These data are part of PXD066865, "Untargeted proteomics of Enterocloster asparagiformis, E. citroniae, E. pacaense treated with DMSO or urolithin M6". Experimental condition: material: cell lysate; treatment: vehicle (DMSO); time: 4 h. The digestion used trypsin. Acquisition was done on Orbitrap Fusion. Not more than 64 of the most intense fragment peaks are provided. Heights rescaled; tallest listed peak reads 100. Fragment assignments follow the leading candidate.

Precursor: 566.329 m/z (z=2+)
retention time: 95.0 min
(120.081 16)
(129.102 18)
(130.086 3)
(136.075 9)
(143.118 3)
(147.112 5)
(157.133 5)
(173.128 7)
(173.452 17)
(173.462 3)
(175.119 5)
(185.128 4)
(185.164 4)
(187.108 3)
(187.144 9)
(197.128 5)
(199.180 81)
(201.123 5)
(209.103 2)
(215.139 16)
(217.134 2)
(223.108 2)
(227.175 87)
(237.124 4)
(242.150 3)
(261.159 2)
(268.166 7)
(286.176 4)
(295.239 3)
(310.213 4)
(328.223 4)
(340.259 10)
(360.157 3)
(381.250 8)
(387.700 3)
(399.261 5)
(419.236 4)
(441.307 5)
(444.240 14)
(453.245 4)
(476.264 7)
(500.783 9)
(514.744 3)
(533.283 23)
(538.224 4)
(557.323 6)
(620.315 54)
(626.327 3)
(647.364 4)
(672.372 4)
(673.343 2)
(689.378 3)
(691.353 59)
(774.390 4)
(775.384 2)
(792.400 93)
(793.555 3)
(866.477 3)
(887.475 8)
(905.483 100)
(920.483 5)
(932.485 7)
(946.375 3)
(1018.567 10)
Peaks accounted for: 905.483 is y_9, 792.400 is y_8, 227.175 is b_2, 199.180 is a_2, 691.353 is y_7, 620.315 is y_6, 533.283 is y_5, 120.081 is immonium F, 215.139 is internal LT, 444.240 is y_9-H2O++, 340.259 is b_3, 1018.567 is y_10, 500.783 is y_10-H2O++, 187.144 is internal LT-CO, 887.475 is y_9-H2O, 268.166 is internal LTA-H2O, 476.264 is y_4, 557.323 is parent-H2O++, 399.261 is internal LLTA, 175.119 is y_1, 441.307 is b_4, 197.128 is internal LT-H2O, 310.213 is internal LLT-H2O, 453.245 is y_9++, 774.390 is y_8-H2O, 328.223 is internal LLT, 286.176 is internal LTA, 419.236 is y_3, 387.700 is y_8-H2O++, 673.343 is y_7-H2O
Matches:
1. ILLTASGGPFR 99%
Calculated monoisotopic mass: 1130.6448 Da; Matched intensity: 80%; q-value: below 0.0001; Precursor neutral mass: 1130.643 Da